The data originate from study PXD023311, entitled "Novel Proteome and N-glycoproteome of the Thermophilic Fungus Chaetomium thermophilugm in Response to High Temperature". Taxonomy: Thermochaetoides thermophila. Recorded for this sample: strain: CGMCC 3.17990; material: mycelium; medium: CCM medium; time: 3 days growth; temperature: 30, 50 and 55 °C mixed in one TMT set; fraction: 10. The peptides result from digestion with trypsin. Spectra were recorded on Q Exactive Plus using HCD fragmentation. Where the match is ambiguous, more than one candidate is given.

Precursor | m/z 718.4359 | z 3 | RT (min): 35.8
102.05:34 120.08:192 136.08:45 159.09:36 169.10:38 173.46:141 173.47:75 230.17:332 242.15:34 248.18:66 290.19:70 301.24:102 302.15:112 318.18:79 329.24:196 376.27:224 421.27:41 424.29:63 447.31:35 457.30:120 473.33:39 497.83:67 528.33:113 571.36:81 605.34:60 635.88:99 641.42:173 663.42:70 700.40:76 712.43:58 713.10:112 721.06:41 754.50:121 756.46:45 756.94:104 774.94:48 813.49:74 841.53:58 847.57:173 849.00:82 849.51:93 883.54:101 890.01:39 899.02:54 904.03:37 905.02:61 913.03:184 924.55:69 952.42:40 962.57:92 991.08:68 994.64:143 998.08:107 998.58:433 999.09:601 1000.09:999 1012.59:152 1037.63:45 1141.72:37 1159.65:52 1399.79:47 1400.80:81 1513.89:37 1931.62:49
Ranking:
- [TMT6plex]-VQALIEEFFGGK[TMT6plex]K[TMT6plex], probability 99%
Modifications: a TMT 6/10/11-plex tag on the N-terminus, a TMT 6/10/11-plex tag on K12 and a TMT 6/10/11-plex tag on K13
Molecular formula: C93[13C]12H168N19[15N]3O25
Theoretical neutral mass: 2152.2865 Da
Mass error: -0.3 ppm
Explained intensity: 45%
Bond coverage: 10 of 12
Species: Chaetomium thermophilum
Stretches of unproven order: G10-K12
Annotated peaks: 102.05 (immonium E), 120.08 (immonium F), 230.17 (cleaved tag), 301.24 (a1), 329.24 (b1), 376.27 (y1), 424.29 (y4²⁺), 457.30 (b2), 497.83 (y5²⁺), 528.33 (b3), 571.36 (y6²⁺), 635.88 (y7²⁺), 641.42 (b4), 700.40 (y8²⁺), 712.43 (parent-H2O³⁺), 754.50 (b5), 756.94 (y9²⁺), 813.49 (y10²⁺), 847.57 (y4), 849.00 (y11²⁺), 849.51 (y11²⁺+i), 883.54 (b6), 904.03 (y12-H2O²⁺), 913.03 (y12²⁺), 994.64 (y5), 1012.59 (b7), 1141.72 (y6), 1159.65 (b8), 1399.79 (y8)